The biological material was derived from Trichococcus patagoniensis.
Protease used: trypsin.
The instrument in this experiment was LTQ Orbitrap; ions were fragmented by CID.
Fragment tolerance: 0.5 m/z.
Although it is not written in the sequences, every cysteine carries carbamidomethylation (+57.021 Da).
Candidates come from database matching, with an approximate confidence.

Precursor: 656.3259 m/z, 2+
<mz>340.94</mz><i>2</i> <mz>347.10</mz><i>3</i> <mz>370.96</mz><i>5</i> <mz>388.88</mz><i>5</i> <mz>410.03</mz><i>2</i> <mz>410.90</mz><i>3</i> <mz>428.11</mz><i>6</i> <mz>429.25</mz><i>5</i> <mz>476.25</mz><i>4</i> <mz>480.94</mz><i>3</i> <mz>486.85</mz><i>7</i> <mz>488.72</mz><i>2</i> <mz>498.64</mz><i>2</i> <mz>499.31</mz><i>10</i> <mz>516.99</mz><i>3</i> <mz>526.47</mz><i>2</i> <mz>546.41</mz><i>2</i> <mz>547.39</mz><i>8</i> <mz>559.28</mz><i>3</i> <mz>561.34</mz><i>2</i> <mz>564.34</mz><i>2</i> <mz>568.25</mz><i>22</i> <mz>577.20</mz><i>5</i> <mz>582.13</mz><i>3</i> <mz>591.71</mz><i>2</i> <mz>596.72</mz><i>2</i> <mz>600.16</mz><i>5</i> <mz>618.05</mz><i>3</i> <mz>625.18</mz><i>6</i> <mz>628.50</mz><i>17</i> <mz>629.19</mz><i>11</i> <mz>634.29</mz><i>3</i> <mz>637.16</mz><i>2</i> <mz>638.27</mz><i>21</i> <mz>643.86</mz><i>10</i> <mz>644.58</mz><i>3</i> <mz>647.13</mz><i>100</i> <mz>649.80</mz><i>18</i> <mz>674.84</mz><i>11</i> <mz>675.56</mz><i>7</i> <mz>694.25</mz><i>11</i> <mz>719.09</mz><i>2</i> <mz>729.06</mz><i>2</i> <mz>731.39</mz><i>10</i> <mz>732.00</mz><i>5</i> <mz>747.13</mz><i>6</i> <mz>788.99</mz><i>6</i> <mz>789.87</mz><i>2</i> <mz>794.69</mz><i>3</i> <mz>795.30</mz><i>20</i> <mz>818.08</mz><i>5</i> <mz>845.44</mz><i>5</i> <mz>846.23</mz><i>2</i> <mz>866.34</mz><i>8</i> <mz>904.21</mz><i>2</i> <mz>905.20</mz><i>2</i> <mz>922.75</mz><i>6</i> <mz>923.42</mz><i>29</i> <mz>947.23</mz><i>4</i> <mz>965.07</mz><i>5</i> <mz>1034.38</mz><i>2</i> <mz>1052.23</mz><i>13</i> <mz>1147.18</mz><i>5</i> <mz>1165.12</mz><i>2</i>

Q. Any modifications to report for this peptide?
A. The answer is no.

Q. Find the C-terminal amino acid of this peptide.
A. K (lysine).

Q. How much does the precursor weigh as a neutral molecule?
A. With 1.00728 as the proton mass, (m/z − 1.00728) × 2 = 1310.637 Da.

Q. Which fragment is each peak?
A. y3 +SIK at 347.10, y4 +E at 476.25, y6 +FA at 694.25, y7 +T at 795.30, y8 +A at 866.34, y9 +G at 923.42, y11 2+ +TE at 577.20, y11-H2O 2+ at 568.25, b4-H2O at 370.96, b5-H2O at 428.11, b7-H2O at 600.16, b8-H2O at 747.13, b10-H2O at 947.23, b11 or y10 at 1052.23, parent-H2O 2+ at 647.13

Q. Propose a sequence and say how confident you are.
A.
#1 TGTEGATFAESIK (prob. 99%)

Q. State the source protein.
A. Amino acid ABC transporter substrate-binding protein (PAAT family) /amino acid ABC transporter membrane protein (PAAT family) (C8U37_12315, A0A2T5IBW2), residues 149 to 161.

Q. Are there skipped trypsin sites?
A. Count: 0.